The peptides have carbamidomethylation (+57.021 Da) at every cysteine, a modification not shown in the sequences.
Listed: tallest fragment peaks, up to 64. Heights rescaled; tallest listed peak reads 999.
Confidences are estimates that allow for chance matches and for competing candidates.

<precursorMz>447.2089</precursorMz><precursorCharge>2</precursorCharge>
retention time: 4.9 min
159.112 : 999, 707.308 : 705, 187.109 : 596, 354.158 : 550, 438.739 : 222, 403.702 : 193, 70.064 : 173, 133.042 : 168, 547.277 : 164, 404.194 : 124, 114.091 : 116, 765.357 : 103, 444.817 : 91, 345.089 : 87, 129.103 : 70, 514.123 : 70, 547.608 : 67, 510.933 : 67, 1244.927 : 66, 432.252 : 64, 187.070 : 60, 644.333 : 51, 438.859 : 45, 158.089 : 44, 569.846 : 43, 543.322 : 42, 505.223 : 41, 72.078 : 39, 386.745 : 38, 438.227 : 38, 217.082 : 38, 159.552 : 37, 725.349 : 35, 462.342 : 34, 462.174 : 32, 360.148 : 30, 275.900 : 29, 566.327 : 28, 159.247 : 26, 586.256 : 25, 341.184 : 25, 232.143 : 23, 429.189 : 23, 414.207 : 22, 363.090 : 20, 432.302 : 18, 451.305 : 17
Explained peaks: y2 +GR 232.143, y4 +SL 432.252, y5 +D 547.277, y6 +C 707.308, y6++ 354.158, y7++ +V 403.702, b2 +SV 187.109, b4 +CD 462.174, a2 159.112, Imm-V 72.078, Imm-C(cam) 133.042
Possible peptides:
#1 SVCDSLGR | 0.95
Calculated mass: 892.4073 Da; Share of listed intensity explained: 63%; Bond coverage: 5 of 7; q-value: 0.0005; From protein: Acrosin-binding protein (ACRBP, A0A9L0R2I4); Location: 492-499; Observed mass: 892.403 Da

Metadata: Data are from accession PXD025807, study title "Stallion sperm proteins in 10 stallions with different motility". The sample originates from Equus caballus. Experimental condition: material: spermatozoa; method: reversed-phase UHPLC, positive ESI, Q-TOF, auto MS/MS, label-free. Proteins were cut into peptides with trypsin. For these spectra the fragmentation method was CID.